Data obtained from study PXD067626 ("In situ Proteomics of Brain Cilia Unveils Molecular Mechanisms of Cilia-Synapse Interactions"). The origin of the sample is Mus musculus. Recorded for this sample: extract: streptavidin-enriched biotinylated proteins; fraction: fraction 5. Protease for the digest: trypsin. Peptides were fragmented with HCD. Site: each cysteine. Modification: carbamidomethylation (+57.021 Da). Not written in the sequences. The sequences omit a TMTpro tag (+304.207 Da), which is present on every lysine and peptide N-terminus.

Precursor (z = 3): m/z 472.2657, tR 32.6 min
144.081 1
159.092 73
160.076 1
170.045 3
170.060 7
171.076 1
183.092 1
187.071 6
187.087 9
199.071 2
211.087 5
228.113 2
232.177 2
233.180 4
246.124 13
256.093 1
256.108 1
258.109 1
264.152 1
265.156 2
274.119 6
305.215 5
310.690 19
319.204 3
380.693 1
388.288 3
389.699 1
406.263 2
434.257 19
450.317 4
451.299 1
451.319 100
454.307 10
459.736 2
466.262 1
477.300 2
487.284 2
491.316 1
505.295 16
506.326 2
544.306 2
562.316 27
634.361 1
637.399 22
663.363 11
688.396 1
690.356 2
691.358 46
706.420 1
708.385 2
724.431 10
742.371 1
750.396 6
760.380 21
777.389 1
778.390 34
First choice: EAGESWK
Est. probability: 99%
Mods: only the fixed ones | Elemental formula: C51[13C]14H101N11[15N]4O19 | Calculated monoisotopic mass: 1413.7749 Da | Intensity explained: 85% | Backbone bonds with an ion: 6 of 6 | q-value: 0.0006 | Observed mass: 1413.775 Da | Order not shown by the fragments: none
Peaks accounted for: imm. W at 159.092, GE internal at 187.071, SW-CO internal at 246.124, SW-H2O internal at 256.108, AGE internal at 258.109, SW internal at 274.119, cleaved tag at 305.215, y2-NH3++ at 310.690, y2++ at 319.204, a1 at 406.263, b1 at 434.257, y1 at 451.319, precursor-H2O+++ at 466.262, a2 at 477.300, b2-H2O at 487.284, b2 at 505.295, b3-H2O at 544.306, b3 at 562.316, y2 at 637.399, a4 at 663.363, b4 at 691.358, y3-H2O at 706.420, y3 at 724.431, a5 at 750.396, b5-H2O at 760.380, b5 at 778.390